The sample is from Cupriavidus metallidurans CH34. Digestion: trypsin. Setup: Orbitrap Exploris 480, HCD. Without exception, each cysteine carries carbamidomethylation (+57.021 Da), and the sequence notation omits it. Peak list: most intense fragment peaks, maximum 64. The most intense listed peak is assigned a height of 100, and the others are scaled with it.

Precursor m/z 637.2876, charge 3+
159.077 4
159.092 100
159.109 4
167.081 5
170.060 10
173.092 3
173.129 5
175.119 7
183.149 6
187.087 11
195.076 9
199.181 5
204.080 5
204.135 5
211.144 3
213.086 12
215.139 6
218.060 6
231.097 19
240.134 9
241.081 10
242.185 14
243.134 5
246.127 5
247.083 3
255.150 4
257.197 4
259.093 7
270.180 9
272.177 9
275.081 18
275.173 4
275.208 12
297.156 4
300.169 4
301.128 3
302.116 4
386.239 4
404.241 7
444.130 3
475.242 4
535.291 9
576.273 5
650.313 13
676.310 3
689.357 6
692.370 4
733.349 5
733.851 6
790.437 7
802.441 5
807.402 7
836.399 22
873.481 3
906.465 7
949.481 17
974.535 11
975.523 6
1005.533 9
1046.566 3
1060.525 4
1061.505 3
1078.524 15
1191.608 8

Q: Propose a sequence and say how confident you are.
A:
1. EEWGGCLELWDMEKK, confident

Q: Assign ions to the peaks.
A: 159.092 = immonium W, 215.139 = internal LE-CO, 218.060 = internal GC, 231.097 = a2, 241.081 = b2-H2O, 243.134 = internal LE, 257.197 = y2-H2O, 259.093 = b2, 272.177 = internal LW-CO, 275.081 = internal GGC, 275.208 = y2, 300.169 = internal LW, 301.128 = internal WGG, 302.116 = internal WD, 386.239 = y3-H2O, 475.242 = y7^2, 535.291 = y4, 650.313 = y5, 733.349 = y12^2, 733.851 = y12^2 isotope, 836.399 = y6, 949.481 = y7, 1061.505 = y8-NH3, 1078.524 = y8, 1191.608 = y9

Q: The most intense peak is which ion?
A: For m/z 159.092, the assignment is immonium W: the immonium ion of tryptophan.

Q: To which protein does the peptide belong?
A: Prolyl 4-hydroxylase alpha subunit Fe(2+) 2OG dioxygenase domain-containing protein (Rmet_2547, Q1LKA2), residues 168 to 182.

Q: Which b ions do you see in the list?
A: b2.

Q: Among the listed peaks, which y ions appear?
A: y2, y4, y5, y6, y7, y8, y9 and y12.